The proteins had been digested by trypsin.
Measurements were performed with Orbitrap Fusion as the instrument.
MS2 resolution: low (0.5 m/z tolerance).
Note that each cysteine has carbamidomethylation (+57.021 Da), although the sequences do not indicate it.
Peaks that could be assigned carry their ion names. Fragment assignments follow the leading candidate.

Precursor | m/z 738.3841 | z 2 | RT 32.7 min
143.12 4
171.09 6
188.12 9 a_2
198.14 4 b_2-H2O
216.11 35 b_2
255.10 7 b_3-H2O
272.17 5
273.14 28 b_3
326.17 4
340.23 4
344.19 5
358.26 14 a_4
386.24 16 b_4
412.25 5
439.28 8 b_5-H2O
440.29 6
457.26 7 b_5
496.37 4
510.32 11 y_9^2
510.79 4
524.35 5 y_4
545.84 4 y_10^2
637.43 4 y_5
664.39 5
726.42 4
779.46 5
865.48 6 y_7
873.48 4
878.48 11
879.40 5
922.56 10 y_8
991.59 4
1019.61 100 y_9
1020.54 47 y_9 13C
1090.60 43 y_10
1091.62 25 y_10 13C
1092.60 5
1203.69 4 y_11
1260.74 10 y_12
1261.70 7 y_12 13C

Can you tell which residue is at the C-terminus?
K, that is, lysine.

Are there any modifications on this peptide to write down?
Negative.

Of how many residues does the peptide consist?
14 residues long.

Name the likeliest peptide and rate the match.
{"NTGIAPGPMLTEFK": "99%"}

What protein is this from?
Large ribosomal subunit protein uL10 (rpl10, A9A578), residues 127 to 140.

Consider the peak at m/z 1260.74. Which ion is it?
Ion: y_12. m/z: 1260.74. Corresponds to the last 12 residues (GIAPGPMLTEFK), charge 1+.

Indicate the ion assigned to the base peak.
m/z 1019.61 is assigned as y_9, that is, the last 9 residues (PGPMLTEFK), charge 1+.